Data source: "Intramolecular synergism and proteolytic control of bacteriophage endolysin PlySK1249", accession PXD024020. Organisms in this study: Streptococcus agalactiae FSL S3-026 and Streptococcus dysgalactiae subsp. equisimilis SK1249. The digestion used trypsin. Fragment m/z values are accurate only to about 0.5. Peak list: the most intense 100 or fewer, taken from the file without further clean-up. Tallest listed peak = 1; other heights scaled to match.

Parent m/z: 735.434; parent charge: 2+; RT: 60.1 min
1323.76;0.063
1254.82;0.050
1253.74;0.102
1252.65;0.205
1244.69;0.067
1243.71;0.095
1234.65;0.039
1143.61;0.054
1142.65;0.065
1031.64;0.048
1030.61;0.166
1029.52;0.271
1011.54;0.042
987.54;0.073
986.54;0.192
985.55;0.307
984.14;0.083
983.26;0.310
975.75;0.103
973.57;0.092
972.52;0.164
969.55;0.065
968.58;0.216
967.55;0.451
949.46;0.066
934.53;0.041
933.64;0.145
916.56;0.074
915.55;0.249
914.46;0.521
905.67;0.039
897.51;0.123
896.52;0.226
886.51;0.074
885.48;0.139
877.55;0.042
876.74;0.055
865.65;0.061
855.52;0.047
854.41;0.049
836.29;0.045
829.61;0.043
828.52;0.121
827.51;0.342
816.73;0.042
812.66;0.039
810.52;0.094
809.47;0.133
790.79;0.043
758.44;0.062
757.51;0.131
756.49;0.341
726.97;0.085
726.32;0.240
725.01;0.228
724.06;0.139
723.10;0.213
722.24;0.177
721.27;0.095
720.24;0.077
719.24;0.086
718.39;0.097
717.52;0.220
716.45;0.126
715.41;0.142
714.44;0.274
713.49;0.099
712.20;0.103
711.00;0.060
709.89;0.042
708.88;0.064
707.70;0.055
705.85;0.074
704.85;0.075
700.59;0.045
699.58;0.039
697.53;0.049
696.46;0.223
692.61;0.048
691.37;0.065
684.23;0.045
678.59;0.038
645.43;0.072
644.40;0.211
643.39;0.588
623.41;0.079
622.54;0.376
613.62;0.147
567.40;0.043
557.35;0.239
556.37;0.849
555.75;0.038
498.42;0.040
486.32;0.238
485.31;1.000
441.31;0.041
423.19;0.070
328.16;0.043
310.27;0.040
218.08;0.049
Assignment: IITLGSEISAPGIAK
Probability correct: 99%
Modified residues: none; Formula: C66H116N16O21; Theoretical neutral mass: 1468.8501 Da; Intensity explained: 66%; Bonds covered: 11 of 14; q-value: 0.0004
Annotated peaks: 218.08: y2 | 310.27: b3-H2O | 328.16: b3 | 441.31: b4 | 485.31: y5 | 486.32: y5 isotope | 498.42: b5 | 556.37: y6 | 567.40: b6-H2O | 622.54: y13++ | 643.39: y7 | 644.40: y7 isotope | 696.46: b7-H2O | 697.53: b7-H2O isotope | 714.44: b7 | 715.41: b7 isotope | 726.32: prec-H2O++ | 756.49: y8 | 757.51: y8 isotope | 809.47: b8-H2O | 827.51: b8 | 828.52: b8 isotope | 885.48: y9 | 896.52: b9-H2O | 897.51: b9-H2O isotope | 914.46: b9 | 915.55: b9 isotope | 967.55: b10-H2O | 968.58: b10-H2O isotope | 972.52: y10 | 973.57: y10 isotope | 985.55: b10 | 986.54: b10 isotope | 1011.54: y11-H2O | 1029.52: y11 | 1030.61: y11 isotope | 1142.65: y12 | 1143.61: y12 isotope | 1234.65: b13-H2O | 1243.71: y13 | 1244.69: y13 isotope | 1252.65: b13 | 1253.74: b13 isotope | 1323.76: b14